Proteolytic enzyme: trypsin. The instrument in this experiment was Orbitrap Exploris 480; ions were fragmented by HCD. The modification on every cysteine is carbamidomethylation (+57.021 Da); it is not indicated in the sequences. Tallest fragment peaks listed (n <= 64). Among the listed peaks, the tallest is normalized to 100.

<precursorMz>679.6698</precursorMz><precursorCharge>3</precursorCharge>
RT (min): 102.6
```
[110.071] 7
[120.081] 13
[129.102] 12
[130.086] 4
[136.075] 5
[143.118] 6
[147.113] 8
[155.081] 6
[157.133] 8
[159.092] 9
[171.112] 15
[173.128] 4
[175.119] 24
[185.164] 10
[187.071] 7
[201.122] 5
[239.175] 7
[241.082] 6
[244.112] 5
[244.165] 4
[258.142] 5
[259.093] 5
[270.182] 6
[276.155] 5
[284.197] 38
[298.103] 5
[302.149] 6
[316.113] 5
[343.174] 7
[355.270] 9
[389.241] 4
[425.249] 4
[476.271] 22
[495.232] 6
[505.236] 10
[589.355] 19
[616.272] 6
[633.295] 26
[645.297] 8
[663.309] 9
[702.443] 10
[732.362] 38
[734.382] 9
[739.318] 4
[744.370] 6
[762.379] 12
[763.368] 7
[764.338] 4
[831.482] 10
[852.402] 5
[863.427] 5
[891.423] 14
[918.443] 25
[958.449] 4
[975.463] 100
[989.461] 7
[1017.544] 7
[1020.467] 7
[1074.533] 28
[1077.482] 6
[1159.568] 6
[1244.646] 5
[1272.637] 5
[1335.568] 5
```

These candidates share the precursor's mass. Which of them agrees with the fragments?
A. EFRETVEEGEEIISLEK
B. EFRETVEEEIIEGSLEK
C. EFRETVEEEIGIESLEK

Pick A, EFRETVEEGEEIISLEK. Per candidate, the matched b and y ions number 14 for A, 9 for B and 9 for C.

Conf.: confident, 99%
Assignments:
147.113 y1
276.155 y2
389.241 y3
476.271 y4
589.355 y5
702.443 y6
831.482 y7
1017.544 y9
663.309 b5
762.379 b6
891.423 b7
1020.467 b8
1077.482 b9
1335.568 b11
129.102 y1-H2O
130.086 y1-NH3
258.142 y2-H2O
645.297 b5-H2O
744.370 b6-H2O
734.382 a6
863.427 a7
298.103 internal EEG-H2O
316.113 internal EEG
120.081 imm F